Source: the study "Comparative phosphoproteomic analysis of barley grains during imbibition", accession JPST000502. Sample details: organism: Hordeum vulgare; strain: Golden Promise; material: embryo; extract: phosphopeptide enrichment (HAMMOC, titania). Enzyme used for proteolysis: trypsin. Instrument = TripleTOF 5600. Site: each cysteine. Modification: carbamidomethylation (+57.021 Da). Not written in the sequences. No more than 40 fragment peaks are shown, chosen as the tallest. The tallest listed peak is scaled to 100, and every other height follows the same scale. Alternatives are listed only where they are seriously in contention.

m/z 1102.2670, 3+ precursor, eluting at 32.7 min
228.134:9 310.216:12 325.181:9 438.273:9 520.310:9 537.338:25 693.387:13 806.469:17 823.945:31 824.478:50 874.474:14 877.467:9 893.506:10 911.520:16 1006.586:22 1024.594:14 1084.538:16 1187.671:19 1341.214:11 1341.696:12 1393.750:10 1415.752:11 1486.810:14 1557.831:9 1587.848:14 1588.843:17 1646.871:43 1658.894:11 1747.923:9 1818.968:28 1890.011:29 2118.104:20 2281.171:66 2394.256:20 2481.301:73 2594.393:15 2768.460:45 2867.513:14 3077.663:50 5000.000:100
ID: LNPLVSSLSLYDIAATPGVAADVSHINSPALAK 90%
PTMs: none
Theoretical neutral mass: 3303.7715 Da
Precursor mass error: +2.3 ppm
Share of listed intensity explained: 82%
Bonds covered: 15 of 32
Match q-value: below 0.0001
Neutral mass: 3303.779 Da
Residues the ladder does not order: L1-N2, D12-I13, P17-V19, A20-K33
Fragment annotation: y14 (1393.750), y17 (1646.871), y17^2+ (823.945), y18 (1747.923), y18^2+ (874.474), y19 (1818.968), y20 (1890.011), y22 (2118.104), y23 (2281.171), y24 (2394.256), y25 (2481.301), y26 (2594.393), y27^2+ (1341.214), y28 (2768.460), y29 (2867.513), y31 (3077.663), b2 (228.134), b3 (325.181), b4 (438.273), b5 (537.338), b8 (824.478), b9 (911.520), b10 (1024.594), b11 (1187.671), b13 (1415.752), b14 (1486.810), b15 (1557.831), b16 (1658.894), y32-NH3^2+ (1587.848), b5-NH3 (520.310), b7-H2O (693.387), b8-H2O (806.469), b9-H2O (893.506), b10-H2O (1006.586)